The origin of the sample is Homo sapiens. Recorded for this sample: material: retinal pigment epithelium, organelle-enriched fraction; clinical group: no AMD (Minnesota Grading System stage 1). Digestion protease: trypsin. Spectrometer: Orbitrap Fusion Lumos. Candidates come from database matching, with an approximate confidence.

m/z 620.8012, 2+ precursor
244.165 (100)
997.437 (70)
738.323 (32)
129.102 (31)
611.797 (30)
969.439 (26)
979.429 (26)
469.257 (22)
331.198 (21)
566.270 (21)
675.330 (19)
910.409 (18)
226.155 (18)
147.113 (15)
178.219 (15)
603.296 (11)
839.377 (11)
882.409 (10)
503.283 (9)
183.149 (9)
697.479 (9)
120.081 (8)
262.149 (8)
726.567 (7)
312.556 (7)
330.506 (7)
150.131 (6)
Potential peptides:
#1 FFRN(deam)GDTASPK | 98%
Modified residues: deamidation on N4 | Calculated mass: 1239.5884 Da | Protein match: Protein disulfide-isomerase (P4HB, P07237) | Protein's organism: Homo sapiens
Fragment assignments:
244.165 (100) (y2)
997.437 (70) (b9)
738.323 (32) (b6)
129.102 (31) (y1-H2O)
611.797 (30) (prec-H2O^2)
969.439 (26) (a9)
979.429 (26) (b9-H2O)
469.257 (22) (unknown)
331.198 (21) (y3)
566.270 (21) (b4)
675.330 (19) (y7)
910.409 (18) (b8)
226.155 (18) (y2-H2O)
147.113 (15) (y1)
178.219 (15) (unknown)
603.296 (11) (unknown)
839.377 (11) (b7)
882.409 (10) (a8)
503.283 (9) (y5)
183.149 (9) (unknown)
697.479 (9) (unknown)
120.081 (8) (imm. F)
262.149 (8) (unknown)
726.567 (7) (unknown)
312.556 (7) (unknown)
330.506 (7) (unknown)
150.131 (6) (unknown)